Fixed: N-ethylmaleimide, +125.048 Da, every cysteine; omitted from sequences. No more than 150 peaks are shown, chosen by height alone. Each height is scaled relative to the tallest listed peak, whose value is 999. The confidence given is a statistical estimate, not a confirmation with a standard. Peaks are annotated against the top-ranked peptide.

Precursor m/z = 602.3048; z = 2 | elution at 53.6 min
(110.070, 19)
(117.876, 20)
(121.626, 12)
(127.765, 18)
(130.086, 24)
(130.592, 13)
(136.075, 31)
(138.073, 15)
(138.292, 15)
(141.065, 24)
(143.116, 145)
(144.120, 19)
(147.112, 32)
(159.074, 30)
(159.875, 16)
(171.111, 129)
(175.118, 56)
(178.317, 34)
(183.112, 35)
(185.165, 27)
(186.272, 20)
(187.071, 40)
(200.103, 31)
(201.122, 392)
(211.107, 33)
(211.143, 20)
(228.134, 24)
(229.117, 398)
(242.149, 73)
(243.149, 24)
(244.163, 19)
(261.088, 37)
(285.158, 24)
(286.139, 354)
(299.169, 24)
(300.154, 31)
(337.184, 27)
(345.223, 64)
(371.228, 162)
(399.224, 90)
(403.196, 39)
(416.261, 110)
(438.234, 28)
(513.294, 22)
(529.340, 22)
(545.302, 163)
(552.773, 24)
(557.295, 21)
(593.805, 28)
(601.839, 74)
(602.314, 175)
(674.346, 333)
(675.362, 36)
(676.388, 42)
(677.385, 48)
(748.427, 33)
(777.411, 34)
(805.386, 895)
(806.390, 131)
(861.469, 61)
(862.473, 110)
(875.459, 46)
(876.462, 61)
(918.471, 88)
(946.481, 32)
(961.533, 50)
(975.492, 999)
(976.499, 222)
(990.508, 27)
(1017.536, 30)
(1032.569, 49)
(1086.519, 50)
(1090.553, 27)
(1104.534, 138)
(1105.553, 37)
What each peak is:
175.118,y(1)
345.223,y(3)
416.261,y(4)
545.302,y(5)
674.346,y(6)
805.386,y(7)
403.196,y(7)^2
918.471,y(8)
975.492,y(9)
1104.534,y(10)
552.773,y(10)^2
229.117,b(2)
286.139,b(3)
399.224,b(4)
1086.519,y(10)-H2O
211.107,b(2)-H2O
201.122,a(2)
371.228,a(4)
143.116,int(GI-CO)
159.074,int(EG-CO)
171.111,int(GI)
187.071,int(EG)
242.149,int(AGL)
261.088,int(ME)
300.154,int(EGI)
144.120,int(GI-CO) iso1
806.390,y(7) iso1
976.499,y(9) iso1
Likeliest peptide: VEGIMEEAGLR - firm, 99%
Chemical formula: C50H86N14O18S
Matched intensity: 76%
Backbone bonds with an ion: 9 of 10
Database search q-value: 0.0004
Measured neutral mass: 1202.595 Da
Order not fixed by the main ion series: G9-L10

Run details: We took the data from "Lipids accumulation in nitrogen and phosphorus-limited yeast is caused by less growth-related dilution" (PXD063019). The study's record names Yarrowia lipolytica and Rhodotorula toruloides. The sample: strain: IFO0880; material: cells; method: label-free data-dependent acquisition, Orbitrap Fusion Lumos. Proteins were proteolysed with trypsin. Fragmentation by HCD.